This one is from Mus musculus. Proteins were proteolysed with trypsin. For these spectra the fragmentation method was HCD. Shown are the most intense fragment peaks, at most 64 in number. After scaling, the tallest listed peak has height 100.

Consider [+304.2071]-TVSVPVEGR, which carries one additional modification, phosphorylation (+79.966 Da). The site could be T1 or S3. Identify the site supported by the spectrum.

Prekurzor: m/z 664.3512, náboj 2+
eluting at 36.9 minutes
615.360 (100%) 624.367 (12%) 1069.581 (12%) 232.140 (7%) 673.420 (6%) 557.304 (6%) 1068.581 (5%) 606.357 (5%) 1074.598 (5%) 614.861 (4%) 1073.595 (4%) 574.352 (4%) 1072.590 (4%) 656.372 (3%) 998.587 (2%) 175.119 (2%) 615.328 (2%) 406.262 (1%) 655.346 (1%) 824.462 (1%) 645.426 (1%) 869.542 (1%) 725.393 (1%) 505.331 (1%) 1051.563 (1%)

b_1 at 406.262 and b_2 at 505.331 can be matched with the modification on S3, but not with it on T1. Position of the modification: S3. Written out: [+304.2071]-TVS[+79.9663]VPVEGR.

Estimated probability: 99%
Assignments: 175.119: y_1 | 232.140: y_2 | 557.304: y_5 | 656.372: y_6 | 406.262: b_1 | 505.331: b_2 | 725.393: y_7-H3PO4 | 824.462: y_8-H3PO4 | 574.352: b_3-H3PO4 | 673.420: b_4-H3PO4 | 869.542: b_6-H3PO4 | 998.587: b_7-H3PO4 | 615.360: p-H3PO4²⁺ | 655.346: p-H2O²⁺